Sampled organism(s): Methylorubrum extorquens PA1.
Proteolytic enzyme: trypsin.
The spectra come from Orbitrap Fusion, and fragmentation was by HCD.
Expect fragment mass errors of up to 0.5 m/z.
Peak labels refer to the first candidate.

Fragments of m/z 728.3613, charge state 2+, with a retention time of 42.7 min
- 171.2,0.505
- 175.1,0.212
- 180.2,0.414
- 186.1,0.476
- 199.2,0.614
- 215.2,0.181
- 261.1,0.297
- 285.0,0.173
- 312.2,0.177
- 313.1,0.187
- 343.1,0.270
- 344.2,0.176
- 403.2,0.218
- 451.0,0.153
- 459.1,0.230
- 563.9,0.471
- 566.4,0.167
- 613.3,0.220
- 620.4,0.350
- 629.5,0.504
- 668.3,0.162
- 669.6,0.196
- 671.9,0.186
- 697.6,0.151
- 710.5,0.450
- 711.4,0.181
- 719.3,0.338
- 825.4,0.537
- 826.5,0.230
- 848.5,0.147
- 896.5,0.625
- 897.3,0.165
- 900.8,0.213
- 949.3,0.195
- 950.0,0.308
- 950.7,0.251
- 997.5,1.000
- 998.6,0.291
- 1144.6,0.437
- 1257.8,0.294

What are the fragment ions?
171.2 [a_2], 175.1 [y_1], 199.2 [b_2], 312.2 [b_3], 403.2 [y_3], 459.1 [b_4], 566.4 [y_4], 613.3 [b_6-H2O], 629.5 [y_11^2], 710.5 [y_6], 711.4 [y_6 13C], 719.3 [p-H2O^2], 825.4 [y_7], 826.5 [y_7 13C], 896.5 [y_8], 897.3 [y_8 13C], 997.5 [y_9], 998.6 [y_9 13C], 1144.6 [y_10], 1257.8 [y_11]

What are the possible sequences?
VVIM(ox)TADGSYVER 0.99

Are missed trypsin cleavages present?
Zero missed sites.

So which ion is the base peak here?
You are looking at y_9 at m/z 997.5, which corresponds to the last 9 residues (TADGSYVER), charge 1+.

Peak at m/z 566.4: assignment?
The identity of the m/z 566.4 peak is y_4: the last 4 residues (YVER), charge 1+.

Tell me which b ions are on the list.
b2, b3 and b4.